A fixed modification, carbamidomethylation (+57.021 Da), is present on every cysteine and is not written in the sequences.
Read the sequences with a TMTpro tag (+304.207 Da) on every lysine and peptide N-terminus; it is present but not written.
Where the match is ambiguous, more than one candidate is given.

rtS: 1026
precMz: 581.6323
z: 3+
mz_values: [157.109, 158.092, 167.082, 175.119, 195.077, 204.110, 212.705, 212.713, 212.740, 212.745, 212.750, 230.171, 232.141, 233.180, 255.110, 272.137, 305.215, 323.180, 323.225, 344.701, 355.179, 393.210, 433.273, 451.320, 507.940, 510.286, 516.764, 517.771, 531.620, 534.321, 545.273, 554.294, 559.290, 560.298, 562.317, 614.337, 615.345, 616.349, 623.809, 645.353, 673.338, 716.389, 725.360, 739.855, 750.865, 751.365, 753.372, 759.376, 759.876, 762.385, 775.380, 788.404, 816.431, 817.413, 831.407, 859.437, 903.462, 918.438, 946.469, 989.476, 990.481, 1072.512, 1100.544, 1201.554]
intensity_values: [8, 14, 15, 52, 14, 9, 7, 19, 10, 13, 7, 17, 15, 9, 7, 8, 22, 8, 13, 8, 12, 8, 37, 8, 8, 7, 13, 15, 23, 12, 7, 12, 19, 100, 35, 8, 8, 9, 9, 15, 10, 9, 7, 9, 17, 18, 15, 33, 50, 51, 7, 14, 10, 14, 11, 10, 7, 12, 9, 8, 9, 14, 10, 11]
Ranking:
1) QEM[Oxidation]ASASSSQR[Dimethyl]GR (unlikely)
Neutral mass: 1741.875 Da
Interpreted peaks: 157.11 y(1)-H2O, 158.09 y(1)-NH3, 175.12 y(1), 232.14 y(2), 305.22 intact tag, 433.27 b(1), 517.77 y(10)(2+), 534.32 a(2), 560.30 p-CH4SO(3+), 562.32 b(2), 614.34 y(5)-NH3, 645.35 b(3)-CH4SO, 716.39 b(4)-CH4SO, 762.39 b(4)-H2O, 788.40 y(7)-NH3, 859.44 y(8)-NH3, 946.47 y(9)-NH3

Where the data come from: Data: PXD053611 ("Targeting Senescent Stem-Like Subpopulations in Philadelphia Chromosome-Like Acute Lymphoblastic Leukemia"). Sampled organism(s): Mus musculus. Digestion enzyme: trypsin. Mass spectrometer: Q Exactive HF. Fragmentation method: HCD.